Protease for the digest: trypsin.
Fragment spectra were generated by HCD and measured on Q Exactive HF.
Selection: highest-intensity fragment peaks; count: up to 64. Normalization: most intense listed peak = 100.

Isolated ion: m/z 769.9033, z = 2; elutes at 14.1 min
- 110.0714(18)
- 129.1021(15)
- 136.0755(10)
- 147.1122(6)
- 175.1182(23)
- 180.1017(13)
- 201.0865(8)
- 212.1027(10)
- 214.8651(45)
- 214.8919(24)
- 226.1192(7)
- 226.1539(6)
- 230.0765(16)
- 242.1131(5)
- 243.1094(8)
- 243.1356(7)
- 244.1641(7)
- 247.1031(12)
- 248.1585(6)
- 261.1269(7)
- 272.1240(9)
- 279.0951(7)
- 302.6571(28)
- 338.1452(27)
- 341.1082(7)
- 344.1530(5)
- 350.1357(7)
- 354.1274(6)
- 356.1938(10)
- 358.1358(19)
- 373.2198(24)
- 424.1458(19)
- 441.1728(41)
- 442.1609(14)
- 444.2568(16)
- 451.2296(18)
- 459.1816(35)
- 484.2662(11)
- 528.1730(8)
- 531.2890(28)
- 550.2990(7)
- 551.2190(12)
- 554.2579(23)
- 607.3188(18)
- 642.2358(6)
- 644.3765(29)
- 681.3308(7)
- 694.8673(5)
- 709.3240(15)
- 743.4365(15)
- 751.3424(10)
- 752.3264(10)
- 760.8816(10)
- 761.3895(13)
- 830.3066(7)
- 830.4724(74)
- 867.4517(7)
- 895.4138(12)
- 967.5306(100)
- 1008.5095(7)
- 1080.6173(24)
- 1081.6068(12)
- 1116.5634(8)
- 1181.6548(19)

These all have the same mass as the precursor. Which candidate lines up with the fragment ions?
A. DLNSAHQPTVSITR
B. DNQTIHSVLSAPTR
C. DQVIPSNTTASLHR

Selected: B, DNQTIHSVLSAPTR. b and y ion matches: 1 for A, 17 for B and 1 for C.

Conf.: 0.99
Ion assignments:
  175.1182 y1+
  373.2198 y3+
  444.2568 y4+
  531.2890 y5+
  644.3765 y6+
  743.4365 y7+
  830.4724 y8+
  967.5306 y9+
  484.2662 y9++
  1080.6173 y10+
  1181.6548 y11+
  230.0765 b2+
  358.1358 b3+
  459.1816 b4+
  709.3240 b6+
  895.4138 b8+
  1008.5095 b9+
  356.1938 y3-NH3+
  341.1082 b3-NH3+
  441.1728 b4-H2O+
  442.1609 b4-NH3+
  554.2579 b5-H2O+
  681.3308 a6+
  760.8816 p-H2O++
  761.3895 p-NH3++
  243.1094 int NQ
  344.1530 int NQT
  110.0714 imm(H)